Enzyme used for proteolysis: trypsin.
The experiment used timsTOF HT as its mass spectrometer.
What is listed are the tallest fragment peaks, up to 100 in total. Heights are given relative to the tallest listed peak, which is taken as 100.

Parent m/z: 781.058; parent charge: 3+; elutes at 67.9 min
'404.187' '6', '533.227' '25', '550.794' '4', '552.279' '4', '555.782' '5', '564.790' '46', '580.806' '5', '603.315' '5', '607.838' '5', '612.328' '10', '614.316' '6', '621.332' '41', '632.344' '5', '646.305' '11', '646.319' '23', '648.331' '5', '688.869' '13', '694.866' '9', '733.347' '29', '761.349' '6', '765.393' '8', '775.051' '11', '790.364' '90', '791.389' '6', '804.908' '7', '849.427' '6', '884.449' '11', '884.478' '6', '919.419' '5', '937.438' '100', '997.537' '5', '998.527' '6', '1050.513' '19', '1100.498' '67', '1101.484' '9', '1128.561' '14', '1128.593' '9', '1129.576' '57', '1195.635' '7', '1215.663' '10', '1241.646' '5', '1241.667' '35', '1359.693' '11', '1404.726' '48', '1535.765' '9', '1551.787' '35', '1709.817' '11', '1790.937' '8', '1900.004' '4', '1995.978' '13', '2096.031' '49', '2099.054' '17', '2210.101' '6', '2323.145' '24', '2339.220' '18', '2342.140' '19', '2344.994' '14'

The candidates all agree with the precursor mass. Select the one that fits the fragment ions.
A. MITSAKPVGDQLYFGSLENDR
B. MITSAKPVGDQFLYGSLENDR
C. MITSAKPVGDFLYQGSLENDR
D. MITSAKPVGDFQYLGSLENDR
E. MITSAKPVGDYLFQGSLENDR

A. The number of matched b and y ions is 18 for A, 14 for B, 11 for C, 11 for D and 11 for E.

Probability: 99%
Annotation: 404.187 = y3 | 533.227 = y4 | 552.279 = internal QLYF | 555.782 = b11-H2O++ | 564.790 = b11++ | 612.328 = b12-H2O++ | 621.332 = b12++ | 632.344 = b6 | 646.319 = y5 | 733.347 = y6 | 775.051 = p-H2O+++ | 790.364 = y7 | 804.908 = b15++ | 919.419 = y8-H2O | 937.438 = y8 | 1100.498 = y9 | 1128.561 = b11 | 1241.646 = b12 | 1404.726 = b13 | 1551.787 = b14 | 1709.817 = y15 | 1790.937 = b17-H2O | 1995.978 = y18 | 2210.101 = y20